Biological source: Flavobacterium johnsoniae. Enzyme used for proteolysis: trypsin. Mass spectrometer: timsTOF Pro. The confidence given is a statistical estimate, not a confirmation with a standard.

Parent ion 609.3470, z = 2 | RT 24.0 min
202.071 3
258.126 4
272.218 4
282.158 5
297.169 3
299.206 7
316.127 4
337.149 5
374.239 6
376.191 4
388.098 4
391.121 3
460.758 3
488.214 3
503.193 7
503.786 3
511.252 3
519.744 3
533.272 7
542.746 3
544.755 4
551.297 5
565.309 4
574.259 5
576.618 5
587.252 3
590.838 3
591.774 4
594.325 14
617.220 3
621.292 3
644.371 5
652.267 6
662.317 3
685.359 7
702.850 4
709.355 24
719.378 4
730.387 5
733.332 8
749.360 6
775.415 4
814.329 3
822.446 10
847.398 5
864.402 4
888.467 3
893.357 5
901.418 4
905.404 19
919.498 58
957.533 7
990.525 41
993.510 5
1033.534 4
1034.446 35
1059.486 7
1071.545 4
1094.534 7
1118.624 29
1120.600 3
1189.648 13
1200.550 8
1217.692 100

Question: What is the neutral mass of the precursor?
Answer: The calculation (m/z − 1.00728) × 2 returns 1216.679 Da.

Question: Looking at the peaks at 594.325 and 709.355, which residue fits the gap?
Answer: The observed gap, 115.030, agrees with the residue mass of asparagine (N) with deamidation, 115.027.

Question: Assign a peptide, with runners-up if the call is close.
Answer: VKAPIN[Deamidated]GYINK, 0.99

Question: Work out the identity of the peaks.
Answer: [(374.239, "y3+ +INK"), (594.325, "y5+ +GY"), (709.355, "y6+ +N[Deamidated]"), (822.446, "y7+ +I"), (919.498, "y8+ +P"), (990.525, "y9+ +A"), (1118.624, "y10+ +K"), (299.206, "b3+ +VKA"), (957.533, "b9+"), (551.297, "y10-NH3++"), (1217.692, "parent+")]

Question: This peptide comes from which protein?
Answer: RND family efflux transporter, MFP subunit (SAMN05444388_101683, A0A1M5H362), residues 167 to 177.